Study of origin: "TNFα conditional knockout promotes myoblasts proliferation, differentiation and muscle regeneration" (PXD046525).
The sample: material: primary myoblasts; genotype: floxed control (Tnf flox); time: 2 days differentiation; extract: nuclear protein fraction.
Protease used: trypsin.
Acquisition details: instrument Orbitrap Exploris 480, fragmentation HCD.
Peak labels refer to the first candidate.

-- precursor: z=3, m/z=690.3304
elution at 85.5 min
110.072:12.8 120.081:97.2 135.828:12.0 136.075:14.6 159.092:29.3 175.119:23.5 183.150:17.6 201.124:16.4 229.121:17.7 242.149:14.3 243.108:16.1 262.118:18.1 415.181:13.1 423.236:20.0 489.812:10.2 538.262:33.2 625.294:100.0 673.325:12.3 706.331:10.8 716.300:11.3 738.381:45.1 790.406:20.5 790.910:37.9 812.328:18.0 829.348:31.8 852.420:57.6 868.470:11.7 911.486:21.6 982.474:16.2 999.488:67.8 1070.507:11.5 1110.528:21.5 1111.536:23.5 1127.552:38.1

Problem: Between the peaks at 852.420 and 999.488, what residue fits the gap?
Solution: Gap of 147.068 observed, consistent with residue mass 147.068 for phenylalanine (F).

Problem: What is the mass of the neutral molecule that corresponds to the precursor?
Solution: 2067.969 Da, calculated as (m/z − 1.00728) × 3.

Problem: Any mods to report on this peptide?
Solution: No, none.

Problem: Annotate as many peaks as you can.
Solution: 175.12 (y1 +R), 423.24 (y3 +FT), 538.26 (y4 +D), 625.29 (y5 +S), 738.38 (y6 +L), 852.42 (y7 +N), 999.49 (y8 +F), 1127.55 (y9 +Q), 229.12 (b2 +LD), 829.35 (b7), 982.47 (y8-NH3), 1110.53 (y9-NH3), 812.33 (b7-NH3), 201.12 (a2), 242.15 (internal-QI), 243.11 (internal-NQ), 262.12 (internal-FN), 120.08 (Imm-F), 159.09 (Imm-W), 1111.54 (y9-NH3 iso1)

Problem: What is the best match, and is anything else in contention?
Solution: LDDGWNQIQFNLSDFTR
Conf.: almost certain